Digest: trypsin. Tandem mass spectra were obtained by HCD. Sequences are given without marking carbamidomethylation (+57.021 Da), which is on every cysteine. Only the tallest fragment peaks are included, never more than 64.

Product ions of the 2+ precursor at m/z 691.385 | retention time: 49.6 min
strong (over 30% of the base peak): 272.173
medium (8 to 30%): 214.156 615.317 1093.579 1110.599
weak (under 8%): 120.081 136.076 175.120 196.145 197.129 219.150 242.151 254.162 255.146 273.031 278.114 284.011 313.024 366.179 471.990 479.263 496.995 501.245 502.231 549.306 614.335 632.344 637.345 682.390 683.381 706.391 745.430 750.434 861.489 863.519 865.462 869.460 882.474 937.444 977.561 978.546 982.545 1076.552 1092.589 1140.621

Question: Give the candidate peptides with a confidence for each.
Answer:
  QIYNLIHLDPR - 99%

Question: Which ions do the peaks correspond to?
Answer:
m/z 136.076: imm(Y)
m/z 175.120: y1
m/z 214.156: a2
m/z 242.151: b2
m/z 254.162: y2-H2O
m/z 255.146: y2-NH3
m/z 272.173: y2
m/z 278.114: YN internal
m/z 366.179: HLD internal
m/z 479.263: IHLD internal
m/z 501.245: b4-H2O
m/z 502.231: b4-NH3
m/z 614.335: b5-H2O
m/z 615.317: b5-NH3
m/z 632.344: b5
m/z 637.345: y5
m/z 745.430: b6
m/z 750.434: y6
m/z 863.519: y7
m/z 865.462: b7-NH3
m/z 977.561: y8
m/z 978.546: b8-NH3
m/z 1092.589: b9-H2O
m/z 1093.579: b9-NH3
m/z 1110.599: b9
m/z 1140.621: y9

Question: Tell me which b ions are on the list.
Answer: b2, b5, b6 and b9.